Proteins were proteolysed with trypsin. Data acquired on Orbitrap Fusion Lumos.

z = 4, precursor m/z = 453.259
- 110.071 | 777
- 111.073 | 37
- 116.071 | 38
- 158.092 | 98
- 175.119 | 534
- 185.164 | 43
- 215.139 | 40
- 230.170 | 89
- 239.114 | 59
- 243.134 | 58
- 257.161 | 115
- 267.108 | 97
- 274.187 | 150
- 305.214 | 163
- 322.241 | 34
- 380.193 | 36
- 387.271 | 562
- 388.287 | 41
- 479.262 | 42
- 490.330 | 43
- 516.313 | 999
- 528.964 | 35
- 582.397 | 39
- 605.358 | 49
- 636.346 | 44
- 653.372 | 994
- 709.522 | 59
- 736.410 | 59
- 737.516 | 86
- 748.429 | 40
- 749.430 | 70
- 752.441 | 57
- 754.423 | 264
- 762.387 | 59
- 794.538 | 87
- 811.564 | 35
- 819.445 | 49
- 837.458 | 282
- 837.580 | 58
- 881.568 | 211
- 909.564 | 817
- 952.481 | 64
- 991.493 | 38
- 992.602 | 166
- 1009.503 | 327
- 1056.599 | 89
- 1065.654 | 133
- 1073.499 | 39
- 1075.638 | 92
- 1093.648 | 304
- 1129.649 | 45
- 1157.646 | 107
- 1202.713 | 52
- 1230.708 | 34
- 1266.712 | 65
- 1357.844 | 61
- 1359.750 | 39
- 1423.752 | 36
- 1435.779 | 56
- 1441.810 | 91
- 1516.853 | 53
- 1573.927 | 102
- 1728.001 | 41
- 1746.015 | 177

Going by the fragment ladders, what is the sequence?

The precursor at m/z 453.259 with charge 4+ has a neutral mass of 1809.007 Da.

y series from the C-terminal end, starting value H2O + H+ (19.018):
y1 175.119: +156.101 = R
y2 274.187: +99.068 = V
y3 387.271: +113.084 = L/I
y4 516.313: +129.042 = E
y5 653.372: +137.059 = H
y6 754.423: +101.051 = T
y 1073.499: +319.076 = a gap of unknown composition
Delta mass, final y ion to intact peptide (MH+): 736.52 = K(+304.21) with the terminal +304.21

Stepping through the b ions from the N-terminus, beginning from a proton (1.007):
b1 737.516: +736.509 = K(+304.21) with the terminal +304.21
b2 794.538: +57.022 = G
b3 909.564: +115.026 = D
b4 1056.599: +147.035 = M(+15.99)
b5 1157.646: +101.047 = T
b7 1423.752: +266.106 = a gap (could be E + H, in either order)
Step from the final b ion to the whole peptide (MH+ - H2O): 368.25 = a gap of unknown composition

The peptide matched here is (tmtpro)-K(tmtpro)GDM(ox)THELVR; its mass is calculated as 1809.006 Da. These steps cannot tell L from I.

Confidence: near certain, 99%
Assignments: 175.119 [y1], 274.187 [y2], 387.271 [y3], 516.313 [y4], 653.372 [y5], 754.423 [y6], 1073.499 [y9], 737.516 [b1], 794.538 [b2], 909.564 [b3], 1056.599 [b4], 1157.646 [b5], 1423.752 [b7], 158.092 [y1-NH3], 257.161 [y2-NH3], 636.346 [y5-NH3], 736.410 [y6-H2O], 837.458 [y7-CH4SO], 952.481 [y8-CH4SO], 1009.503 [y9-CH4SO], 992.602 [b4-CH4SO], 1093.648 [b5-CH4SO], 1230.708 [b6-CH4SO], 1359.750 [b7-CH4SO], 709.522 [a1], 881.568 [a3], 1129.649 [a5], 215.139 [internal EL-CO], 239.114 [internal TH], 243.134 [internal EL], 267.108 [internal HE], 380.193 [internal HEL], 479.262 [internal HELV], 110.071 [imm(H)], 305.214 [cleaved tag], 111.073 [imm(H) isotope]